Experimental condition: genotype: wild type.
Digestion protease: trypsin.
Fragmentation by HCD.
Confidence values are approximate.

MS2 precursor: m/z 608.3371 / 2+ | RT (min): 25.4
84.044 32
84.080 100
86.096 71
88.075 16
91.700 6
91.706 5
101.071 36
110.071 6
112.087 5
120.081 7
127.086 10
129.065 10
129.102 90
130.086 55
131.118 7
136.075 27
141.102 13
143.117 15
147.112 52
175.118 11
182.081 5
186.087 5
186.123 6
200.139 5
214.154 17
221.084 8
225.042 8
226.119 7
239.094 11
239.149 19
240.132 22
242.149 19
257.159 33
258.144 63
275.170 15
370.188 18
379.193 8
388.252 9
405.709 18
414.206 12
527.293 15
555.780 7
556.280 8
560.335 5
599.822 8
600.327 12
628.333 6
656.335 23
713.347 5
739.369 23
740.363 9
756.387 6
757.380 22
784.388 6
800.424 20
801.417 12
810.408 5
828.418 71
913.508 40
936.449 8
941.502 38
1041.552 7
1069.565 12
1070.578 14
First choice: (+57.02)-RAELETALQK
Estimated probability: 25%
Also possible: RAE(+57.02)LETALQK (20%); other (55%)
The peaks do not settle the modification site.
Precursor neutral mass: 1214.660 Da
Assigned peaks for the leading candidate:
84.044 32 imm(E-H2O)
84.080 100 imm(K-NH3)
86.096 71 imm(L/I)
88.075 16 n/a
91.700 6 n/a
91.706 5 n/a
101.071 36 imm(Q)
110.071 6 n/a
112.087 5 imm(R-NH3)
120.081 7 n/a
127.086 10 n/a
129.065 10 n/a
129.102 90 y1-H2O
130.086 55 y1-NH3
131.118 7 n/a
136.075 27 n/a
141.102 13 n/a
143.117 15 n/a
147.112 52 y1
175.118 11 n/a
182.081 5 n/a
186.087 5 n/a
186.123 6 n/a
200.139 5 n/a
214.154 17 int. LQ-CO
221.084 8 n/a
225.042 8 n/a
226.119 7 n/a
239.094 11 n/a
239.149 19 n/a
240.132 22 n/a
242.149 19 int. LQ
257.159 33 y2-H2O
258.144 63 y2-NH3
275.170 15 y2
370.188 18 b6-H2O 2+
379.193 8 b6 2+
388.252 9 y3
405.709 18 b7-H2O 2+
414.206 12 b3
527.293 15 b4
555.780 7 n/a
556.280 8 n/a
560.335 5 y5
599.822 8 parent-NH3 2+
600.327 12 n/a
628.333 6 n/a
656.335 23 b5
713.347 5 n/a
739.369 23 b6-H2O
740.363 9 b6-NH3
756.387 6 n/a
757.380 22 b6
784.388 6 n/a
800.424 20 a7
801.417 12 n/a
810.408 5 b7-H2O
828.418 71 b7
913.508 40 a8
936.449 8 n/a
941.502 38 b8
1041.552 7 n/a
1069.565 12 b9
1070.578 14 b9 isotope